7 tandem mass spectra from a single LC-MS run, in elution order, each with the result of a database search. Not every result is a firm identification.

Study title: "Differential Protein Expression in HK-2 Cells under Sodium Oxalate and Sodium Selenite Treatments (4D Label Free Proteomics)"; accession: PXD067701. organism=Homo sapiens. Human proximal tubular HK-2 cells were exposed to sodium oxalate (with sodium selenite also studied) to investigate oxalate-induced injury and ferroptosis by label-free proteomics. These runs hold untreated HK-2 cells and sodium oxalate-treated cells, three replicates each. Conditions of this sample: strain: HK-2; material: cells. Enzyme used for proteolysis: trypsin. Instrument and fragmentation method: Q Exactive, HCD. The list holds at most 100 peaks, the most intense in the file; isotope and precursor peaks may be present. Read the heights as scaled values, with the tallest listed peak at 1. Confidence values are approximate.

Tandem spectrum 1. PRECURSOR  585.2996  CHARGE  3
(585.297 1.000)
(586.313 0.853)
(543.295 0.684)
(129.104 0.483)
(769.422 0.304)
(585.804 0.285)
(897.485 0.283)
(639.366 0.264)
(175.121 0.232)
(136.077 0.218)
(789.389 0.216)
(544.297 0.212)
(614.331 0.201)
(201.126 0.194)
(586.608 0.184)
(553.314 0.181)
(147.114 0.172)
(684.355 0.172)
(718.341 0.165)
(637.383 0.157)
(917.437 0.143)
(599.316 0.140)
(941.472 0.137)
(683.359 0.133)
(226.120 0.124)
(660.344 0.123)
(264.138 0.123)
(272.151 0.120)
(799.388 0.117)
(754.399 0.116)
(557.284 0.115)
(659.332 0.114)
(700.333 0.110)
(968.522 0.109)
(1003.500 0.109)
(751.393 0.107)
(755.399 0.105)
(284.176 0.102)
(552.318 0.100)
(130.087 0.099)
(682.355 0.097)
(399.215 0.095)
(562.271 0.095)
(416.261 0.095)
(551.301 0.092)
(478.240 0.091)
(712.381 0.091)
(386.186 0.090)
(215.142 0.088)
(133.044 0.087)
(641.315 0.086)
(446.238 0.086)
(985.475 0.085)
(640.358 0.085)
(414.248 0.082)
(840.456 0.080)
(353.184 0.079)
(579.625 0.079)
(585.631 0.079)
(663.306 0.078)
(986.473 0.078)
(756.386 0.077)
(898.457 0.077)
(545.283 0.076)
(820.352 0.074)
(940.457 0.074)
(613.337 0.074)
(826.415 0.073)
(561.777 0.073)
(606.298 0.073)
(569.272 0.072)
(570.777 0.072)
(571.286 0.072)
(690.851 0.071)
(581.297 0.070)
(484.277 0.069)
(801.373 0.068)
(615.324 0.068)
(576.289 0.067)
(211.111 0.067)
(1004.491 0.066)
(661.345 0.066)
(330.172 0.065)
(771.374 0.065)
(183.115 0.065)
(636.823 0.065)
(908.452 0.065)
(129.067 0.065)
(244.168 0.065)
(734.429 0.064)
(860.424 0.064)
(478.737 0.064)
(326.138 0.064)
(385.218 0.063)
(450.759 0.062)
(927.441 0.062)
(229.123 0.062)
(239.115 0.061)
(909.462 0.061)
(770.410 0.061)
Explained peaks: 175.121 (y1 +R) | 446.238 (y4 +PSS) | 543.295 (y5 +P) | 272.151 (y5²⁺) | 614.331 (y6 +A) | 751.393 (y7 +H) | 985.475 (y9 +FS) | 636.823 (y12²⁺ +VTS) | 581.297 (b6) | 682.355 (b7 +T) | 1003.500 (b10 +SFS) | 570.777 (b11²⁺ +H) | 606.298 (b12²⁺ +A) | 226.120 (b3-H2O) | 898.457 (b9-H2O) | 561.777 (b11-H2O²⁺) | 553.314 (a6) | 579.625 (precursor-NH3³⁺) | 585.297 (precursor³⁺) | 353.184 (APPS internal) | 544.297 (y5 M+1) | 585.631 (precursor³⁺ M+1) | 986.473 (y9 M+1)
Best candidate: GSVTHVTSFSHAPPSSR
Conf.: almost certain
Runners-up: none
Theoretical neutral mass: 1752.8543 Da | Precursor mass error: +12.9 ppm | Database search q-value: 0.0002 | From protein: Smoothelin (SMTN, P53814) | Species: Homo sapiens

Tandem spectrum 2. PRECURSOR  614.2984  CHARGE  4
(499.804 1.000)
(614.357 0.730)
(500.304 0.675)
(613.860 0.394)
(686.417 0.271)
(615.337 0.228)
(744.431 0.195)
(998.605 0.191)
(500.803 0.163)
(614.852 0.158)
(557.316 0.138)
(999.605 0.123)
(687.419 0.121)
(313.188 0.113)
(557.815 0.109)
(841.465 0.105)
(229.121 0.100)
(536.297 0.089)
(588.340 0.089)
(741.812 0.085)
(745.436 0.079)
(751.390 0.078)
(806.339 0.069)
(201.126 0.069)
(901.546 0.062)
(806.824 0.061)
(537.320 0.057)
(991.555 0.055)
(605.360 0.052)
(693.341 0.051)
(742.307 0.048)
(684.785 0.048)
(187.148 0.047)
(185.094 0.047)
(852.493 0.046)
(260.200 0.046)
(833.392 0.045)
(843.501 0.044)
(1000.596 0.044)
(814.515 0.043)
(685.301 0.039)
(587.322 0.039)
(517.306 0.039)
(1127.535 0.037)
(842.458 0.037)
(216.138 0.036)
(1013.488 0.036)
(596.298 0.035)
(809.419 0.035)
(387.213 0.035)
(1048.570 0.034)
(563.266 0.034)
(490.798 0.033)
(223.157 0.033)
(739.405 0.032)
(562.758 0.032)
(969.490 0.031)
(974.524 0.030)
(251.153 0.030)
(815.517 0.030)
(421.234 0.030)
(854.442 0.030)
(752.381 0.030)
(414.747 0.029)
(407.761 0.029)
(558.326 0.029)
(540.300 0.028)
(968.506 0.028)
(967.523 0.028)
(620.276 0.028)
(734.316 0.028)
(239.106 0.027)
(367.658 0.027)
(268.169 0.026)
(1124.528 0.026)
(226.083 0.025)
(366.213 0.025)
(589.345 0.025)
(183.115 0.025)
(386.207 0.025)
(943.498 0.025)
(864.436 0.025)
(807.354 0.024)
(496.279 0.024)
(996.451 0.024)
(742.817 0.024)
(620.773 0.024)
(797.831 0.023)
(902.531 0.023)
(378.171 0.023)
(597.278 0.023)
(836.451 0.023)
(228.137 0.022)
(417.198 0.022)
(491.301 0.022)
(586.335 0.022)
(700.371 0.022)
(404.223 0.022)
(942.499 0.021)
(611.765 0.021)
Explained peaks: 404.223 (y3 +QEK) | 517.306 (y4 +I) | 588.340 (y5 +A) | 744.431 (y7 +GV) | 843.501 (y8 +V) | 251.153 (b2 +HI) | 734.316 (b6) | 367.658 (b6²⁺) | 833.392 (b7 +V) | 417.198 (b7²⁺) | 996.451 (b8 +Y) | 562.758 (b9²⁺ +Q) | 620.276 (b10²⁺ +N(deam)) | 684.785 (b11²⁺ +E) | 741.812 (b12²⁺ +N) | 806.339 (b13²⁺ +E) | 386.207 (y3-H2O) | 611.765 (b10-NH3²⁺) | 797.831 (b13-NH3²⁺) | 223.157 (a2) | 589.345 (y5 M+1) | 620.773 (b10²⁺ M+1) | 742.307 (b12²⁺ M+1) | 745.436 (y7 M+1)
Best candidate: HIDC(cam)AHVYQN(deam)ENEVGVAIQEK
Conf.: highly likely
Runners-up: HIDC(cam)AHVYQNEN(deam)EVGVAIQEK (less likely)
Too few site-determining ions to place the modification firmly.
Theoretical neutral mass: 2453.1281 Da | Precursor mass error: +14.8 ppm | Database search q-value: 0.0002 | From protein: Aldo-keto reductase family 1 member B1 (AKR1B1, P15121) | Species: Homo sapiens

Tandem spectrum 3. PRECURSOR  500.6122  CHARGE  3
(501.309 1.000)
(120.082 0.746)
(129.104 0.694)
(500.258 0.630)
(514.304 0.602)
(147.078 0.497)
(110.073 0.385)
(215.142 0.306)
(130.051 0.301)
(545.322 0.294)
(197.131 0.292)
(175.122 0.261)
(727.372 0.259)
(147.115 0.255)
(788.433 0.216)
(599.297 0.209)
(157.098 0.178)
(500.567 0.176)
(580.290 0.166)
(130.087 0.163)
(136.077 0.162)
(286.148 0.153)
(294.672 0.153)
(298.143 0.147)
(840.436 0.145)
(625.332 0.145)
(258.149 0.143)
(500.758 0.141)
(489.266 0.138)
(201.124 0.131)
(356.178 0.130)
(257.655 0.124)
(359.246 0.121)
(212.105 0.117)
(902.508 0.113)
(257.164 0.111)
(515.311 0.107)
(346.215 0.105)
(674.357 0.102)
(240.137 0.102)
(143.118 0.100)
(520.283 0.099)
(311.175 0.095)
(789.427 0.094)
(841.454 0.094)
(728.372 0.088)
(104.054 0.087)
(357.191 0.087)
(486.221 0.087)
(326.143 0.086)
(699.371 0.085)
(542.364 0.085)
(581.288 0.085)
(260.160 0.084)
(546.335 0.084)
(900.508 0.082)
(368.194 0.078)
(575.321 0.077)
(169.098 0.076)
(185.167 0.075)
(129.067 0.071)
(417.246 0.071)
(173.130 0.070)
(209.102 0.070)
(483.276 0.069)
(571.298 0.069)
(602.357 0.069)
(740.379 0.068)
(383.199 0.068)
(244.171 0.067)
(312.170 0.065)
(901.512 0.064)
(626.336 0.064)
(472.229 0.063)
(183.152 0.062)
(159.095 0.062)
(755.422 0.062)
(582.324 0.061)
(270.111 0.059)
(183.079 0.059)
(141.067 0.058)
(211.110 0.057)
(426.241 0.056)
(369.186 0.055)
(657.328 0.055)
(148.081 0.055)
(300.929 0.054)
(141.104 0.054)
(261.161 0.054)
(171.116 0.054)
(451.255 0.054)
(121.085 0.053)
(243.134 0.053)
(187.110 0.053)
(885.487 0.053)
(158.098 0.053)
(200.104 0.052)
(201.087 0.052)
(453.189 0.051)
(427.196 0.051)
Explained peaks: 147.115 (y1 +K) | 346.215 (y3 +AQ) | 417.246 (y4 +A) | 514.304 (y5 +P) | 257.655 (y5²⁺) | 902.508 (y8 +FIQ) | 520.283 (y9²⁺ +H) | 243.134 (b2 +EL) | 129.104 (y1-H2O) | 130.087 (y1-NH3) | 258.149 (y2-NH3) | 625.332 (y6-NH3) | 885.487 (y8-NH3) | 580.290 (b5-H2O) | 840.436 (b7-H2O) | 215.142 (a2) | 368.194 (QPAA internal) | 110.073 (imm H) | 120.082 (imm F) | 121.085 (imm F M+1) | 515.311 (y5 M+1) | 581.288 (b5-H2O M+1) | 626.336 (y6-NH3 M+1)
Best candidate: ELFAHFIQPAAQK
Conf.: almost certain
Runners-up: none
Theoretical neutral mass: 1498.7932 Da | Precursor mass error: +14.3 ppm | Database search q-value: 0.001 | From protein: SWI/SNF-related matrix-associated actin-dependent regulator of chromatin subfamily A member 5 (SMARCA5, O60264) | Species: Homo sapiens

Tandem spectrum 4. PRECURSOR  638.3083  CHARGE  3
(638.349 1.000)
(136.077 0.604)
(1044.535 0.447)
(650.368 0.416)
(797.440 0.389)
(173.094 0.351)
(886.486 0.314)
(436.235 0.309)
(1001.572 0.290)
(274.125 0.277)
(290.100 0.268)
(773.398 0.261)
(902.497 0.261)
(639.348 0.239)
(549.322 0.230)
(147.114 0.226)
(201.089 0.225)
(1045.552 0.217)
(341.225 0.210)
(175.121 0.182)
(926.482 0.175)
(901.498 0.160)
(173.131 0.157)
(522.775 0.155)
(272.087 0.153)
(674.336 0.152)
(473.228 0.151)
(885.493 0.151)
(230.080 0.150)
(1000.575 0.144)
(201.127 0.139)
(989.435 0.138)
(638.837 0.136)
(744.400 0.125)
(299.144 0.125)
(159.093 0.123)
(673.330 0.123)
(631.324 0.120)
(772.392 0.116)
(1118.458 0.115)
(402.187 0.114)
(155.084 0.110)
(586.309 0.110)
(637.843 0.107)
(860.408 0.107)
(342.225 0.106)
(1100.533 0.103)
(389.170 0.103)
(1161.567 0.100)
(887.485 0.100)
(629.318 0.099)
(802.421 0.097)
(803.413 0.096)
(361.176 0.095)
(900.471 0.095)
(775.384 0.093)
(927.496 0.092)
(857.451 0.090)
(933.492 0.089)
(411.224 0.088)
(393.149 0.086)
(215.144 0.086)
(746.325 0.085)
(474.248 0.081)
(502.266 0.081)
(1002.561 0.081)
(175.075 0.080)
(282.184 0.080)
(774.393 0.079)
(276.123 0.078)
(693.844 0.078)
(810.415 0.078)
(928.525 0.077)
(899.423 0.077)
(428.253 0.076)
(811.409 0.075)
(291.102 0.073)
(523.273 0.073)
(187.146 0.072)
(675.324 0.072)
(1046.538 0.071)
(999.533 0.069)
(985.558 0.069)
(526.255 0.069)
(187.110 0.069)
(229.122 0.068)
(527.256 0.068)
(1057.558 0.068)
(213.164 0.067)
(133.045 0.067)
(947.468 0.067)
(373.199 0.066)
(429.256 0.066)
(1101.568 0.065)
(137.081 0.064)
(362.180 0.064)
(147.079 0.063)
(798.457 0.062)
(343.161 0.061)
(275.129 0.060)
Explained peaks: 147.114 (y1 +K) | 810.415 (y6) | 947.468 (y7 +H) | 474.248 (y7²⁺) | 1044.535 (y8 +P) | 522.775 (y8²⁺) | 693.844 (y11²⁺ +DNL) | 775.384 (y12²⁺ +Y) | 201.089 (b2 +AE) | 173.094 (a2) | 136.077 (imm Y) | 159.093 (imm W) | 137.081 (imm Y M+1) | 523.273 (y8²⁺ M+1)
Best candidate: AEYYDNLPHYNSWIK
Conf.: more likely than not
Runners-up: none

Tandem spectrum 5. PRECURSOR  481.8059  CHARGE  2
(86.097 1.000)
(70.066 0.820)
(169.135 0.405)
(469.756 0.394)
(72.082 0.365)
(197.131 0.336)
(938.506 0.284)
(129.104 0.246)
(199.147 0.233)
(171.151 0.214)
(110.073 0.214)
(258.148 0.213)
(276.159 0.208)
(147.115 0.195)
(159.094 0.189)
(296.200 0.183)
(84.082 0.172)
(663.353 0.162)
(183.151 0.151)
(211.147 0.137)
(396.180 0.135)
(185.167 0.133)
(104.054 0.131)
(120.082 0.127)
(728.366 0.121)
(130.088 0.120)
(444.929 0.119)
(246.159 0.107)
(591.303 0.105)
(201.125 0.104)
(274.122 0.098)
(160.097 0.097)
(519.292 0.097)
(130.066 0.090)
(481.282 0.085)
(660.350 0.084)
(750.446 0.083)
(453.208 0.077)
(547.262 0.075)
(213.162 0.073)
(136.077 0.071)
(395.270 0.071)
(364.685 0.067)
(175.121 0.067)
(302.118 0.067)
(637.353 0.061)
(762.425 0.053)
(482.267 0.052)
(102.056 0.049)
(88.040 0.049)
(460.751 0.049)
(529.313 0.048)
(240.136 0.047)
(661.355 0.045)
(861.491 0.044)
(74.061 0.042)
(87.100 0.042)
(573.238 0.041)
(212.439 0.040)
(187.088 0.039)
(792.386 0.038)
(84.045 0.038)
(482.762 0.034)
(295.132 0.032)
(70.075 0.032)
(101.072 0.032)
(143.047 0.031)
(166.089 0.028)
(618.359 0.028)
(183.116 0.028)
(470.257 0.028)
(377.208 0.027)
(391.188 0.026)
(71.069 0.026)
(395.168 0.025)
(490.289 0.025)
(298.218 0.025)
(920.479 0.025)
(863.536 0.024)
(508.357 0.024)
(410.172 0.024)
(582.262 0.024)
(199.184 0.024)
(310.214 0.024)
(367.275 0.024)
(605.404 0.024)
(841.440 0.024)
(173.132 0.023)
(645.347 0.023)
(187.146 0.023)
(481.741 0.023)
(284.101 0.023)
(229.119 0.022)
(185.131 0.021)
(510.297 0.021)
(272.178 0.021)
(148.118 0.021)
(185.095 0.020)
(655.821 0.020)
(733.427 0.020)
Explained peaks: 147.115 (y1 +K) | 276.159 (y2 +E) | 377.208 (y3 +T) | 490.289 (y4 +I) | 637.353 (y5 +F) | 750.446 (y6 +I) | 863.536 (y7 +L) | 213.162 (b2 +VL) | 129.104 (y1-H2O) | 130.088 (y1-NH3) | 258.148 (y2-H2O) | 733.427 (y6-NH3) | 185.167 (a2) | 72.082 (imm V) | 74.061 (imm T) | 84.045 (imm E-H2O) | 84.082 (imm K-NH3) | 86.097 (imm L/I) | 102.056 (imm E) | 120.082 (imm F) | 87.100 (imm L/I M+1) | 148.118 (y1 M+1)
Best candidate: VLIFITEK
Conf.: highly likely
Runners-up: none
Theoretical neutral mass: 961.5848 Da | Precursor mass error: +12.9 ppm | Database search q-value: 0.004 | From protein: Nucleolar protein 11 (NOL11, Q9H8H0) | Species: Homo sapiens

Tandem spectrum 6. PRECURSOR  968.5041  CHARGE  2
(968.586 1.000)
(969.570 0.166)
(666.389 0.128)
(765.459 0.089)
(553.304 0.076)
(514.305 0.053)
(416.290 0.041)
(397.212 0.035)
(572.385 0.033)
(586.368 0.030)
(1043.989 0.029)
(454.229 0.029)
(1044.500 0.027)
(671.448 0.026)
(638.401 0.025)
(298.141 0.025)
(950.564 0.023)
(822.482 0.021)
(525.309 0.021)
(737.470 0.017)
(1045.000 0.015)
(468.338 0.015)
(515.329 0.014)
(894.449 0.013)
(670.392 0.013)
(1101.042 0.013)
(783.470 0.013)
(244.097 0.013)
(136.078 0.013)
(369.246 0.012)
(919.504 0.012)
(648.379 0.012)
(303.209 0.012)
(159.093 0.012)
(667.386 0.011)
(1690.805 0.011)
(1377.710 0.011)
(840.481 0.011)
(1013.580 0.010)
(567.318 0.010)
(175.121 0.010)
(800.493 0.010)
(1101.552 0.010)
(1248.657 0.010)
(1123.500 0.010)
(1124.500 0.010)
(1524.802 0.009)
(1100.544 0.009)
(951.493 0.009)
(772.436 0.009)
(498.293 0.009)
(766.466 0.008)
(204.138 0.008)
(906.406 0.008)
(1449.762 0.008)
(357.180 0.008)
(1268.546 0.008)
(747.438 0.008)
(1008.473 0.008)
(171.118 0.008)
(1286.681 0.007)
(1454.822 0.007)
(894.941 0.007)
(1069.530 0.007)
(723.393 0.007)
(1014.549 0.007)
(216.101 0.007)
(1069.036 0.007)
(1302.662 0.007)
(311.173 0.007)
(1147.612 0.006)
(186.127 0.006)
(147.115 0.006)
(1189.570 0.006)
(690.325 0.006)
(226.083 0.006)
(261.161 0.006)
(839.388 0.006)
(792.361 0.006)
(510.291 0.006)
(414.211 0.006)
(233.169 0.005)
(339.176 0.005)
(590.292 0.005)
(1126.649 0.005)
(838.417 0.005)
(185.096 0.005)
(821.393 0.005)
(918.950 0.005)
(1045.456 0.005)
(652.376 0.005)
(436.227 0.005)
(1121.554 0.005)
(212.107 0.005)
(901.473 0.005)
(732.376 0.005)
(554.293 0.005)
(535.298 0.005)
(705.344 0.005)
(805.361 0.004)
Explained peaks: 147.115 (y1 +K) | 204.138 (y2 +G) | 303.209 (y3 +V) | 514.305 (y5 +PN) | 670.392 (y7 +GV) | 783.470 (y8 +I) | 1013.580 (y10 +MV) | 1126.649 (y11 +I) | 1286.681 (y12 +C(cam)) | 1449.762 (y13 +Y) | 244.097 (b2 +EN) | 357.180 (b3 +L) | 186.127 (y2-H2O) | 894.449 (y16-H2O²⁺) | 226.083 (b2-H2O) | 339.176 (b3-H2O) | 216.101 (a2) | 136.078 (imm Y)
Best candidate: ENLEYC(cam)IMVIGVPNVGK with an M+1 precursor
Conf.: highly likely
Runners-up: none
Theoretical neutral mass: 1933.9642 Da | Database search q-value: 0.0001 | From protein: Mitochondrial ribosome-associated GTPase 1 (MTG1, Q9BT17) | Species: Homo sapiens

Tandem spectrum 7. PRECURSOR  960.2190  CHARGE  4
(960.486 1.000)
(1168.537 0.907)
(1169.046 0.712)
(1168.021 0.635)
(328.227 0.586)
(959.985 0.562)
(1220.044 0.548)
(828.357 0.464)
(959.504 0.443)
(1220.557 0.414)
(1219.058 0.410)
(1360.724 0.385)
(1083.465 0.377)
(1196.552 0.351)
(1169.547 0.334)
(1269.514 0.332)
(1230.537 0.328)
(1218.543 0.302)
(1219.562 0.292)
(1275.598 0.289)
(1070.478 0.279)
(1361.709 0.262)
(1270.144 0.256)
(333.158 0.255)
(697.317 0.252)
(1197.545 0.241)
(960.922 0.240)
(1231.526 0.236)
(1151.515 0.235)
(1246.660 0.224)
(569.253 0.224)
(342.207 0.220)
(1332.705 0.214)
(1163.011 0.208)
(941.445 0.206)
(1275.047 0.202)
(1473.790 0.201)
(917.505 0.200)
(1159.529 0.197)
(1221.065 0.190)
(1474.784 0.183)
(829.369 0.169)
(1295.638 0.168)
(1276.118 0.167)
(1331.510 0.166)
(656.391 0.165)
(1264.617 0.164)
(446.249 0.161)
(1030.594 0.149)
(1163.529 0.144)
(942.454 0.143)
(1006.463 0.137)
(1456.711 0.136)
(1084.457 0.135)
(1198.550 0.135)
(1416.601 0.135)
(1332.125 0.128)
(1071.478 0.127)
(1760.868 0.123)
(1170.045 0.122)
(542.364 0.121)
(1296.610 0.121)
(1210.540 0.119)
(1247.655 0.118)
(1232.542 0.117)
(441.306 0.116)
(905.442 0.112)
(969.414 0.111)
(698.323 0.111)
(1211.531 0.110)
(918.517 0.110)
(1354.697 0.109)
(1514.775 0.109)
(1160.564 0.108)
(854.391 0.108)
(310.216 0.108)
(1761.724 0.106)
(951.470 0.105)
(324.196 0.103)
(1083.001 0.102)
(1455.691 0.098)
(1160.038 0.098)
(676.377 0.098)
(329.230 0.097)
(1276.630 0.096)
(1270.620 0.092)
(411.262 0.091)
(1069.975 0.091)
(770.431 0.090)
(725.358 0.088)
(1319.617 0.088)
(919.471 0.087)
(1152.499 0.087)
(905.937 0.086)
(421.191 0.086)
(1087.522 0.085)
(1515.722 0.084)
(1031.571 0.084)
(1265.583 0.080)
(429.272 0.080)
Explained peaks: 725.358 (y5) | 854.391 (y6 +E) | 969.414 (y7 +D) | 1083.465 (y8 +N) | 1196.552 (y9 +I) | 1295.638 (y10 +V) | 1455.691 (b12) | 905.442 (b15²⁺ +PEQ) | 905.937 (b15²⁺ M+1)
Best candidate: LAQEPC(cam)YHEIITPEQFQLC(cam)ALVINDEC(cam)YQVR with an M+1 precursor
Conf.: about even
Runners-up: LAQEPC(cam)YHEIITPEQ(deam)FQLC(cam)ALVINDEC(cam)YQVR (less likely); LAQEPC(cam)YHEIITPEQFQ(deam)LC(cam)ALVINDEC(cam)YQVR (less likely)